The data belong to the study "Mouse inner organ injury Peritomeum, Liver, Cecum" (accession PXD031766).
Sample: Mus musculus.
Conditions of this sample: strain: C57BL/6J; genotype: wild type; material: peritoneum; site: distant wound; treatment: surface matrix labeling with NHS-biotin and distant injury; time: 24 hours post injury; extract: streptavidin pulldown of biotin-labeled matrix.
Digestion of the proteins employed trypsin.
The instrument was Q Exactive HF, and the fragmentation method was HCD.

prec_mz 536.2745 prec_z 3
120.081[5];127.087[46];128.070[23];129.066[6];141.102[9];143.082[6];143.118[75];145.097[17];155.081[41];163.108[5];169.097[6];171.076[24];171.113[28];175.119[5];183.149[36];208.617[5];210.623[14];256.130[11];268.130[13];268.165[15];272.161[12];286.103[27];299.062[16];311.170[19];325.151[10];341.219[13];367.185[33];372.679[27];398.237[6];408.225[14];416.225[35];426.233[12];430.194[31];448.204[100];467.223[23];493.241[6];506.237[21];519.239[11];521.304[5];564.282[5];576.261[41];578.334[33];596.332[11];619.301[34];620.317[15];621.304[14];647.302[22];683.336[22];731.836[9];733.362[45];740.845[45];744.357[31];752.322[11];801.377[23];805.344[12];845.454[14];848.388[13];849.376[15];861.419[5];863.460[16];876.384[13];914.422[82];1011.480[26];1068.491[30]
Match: unidentified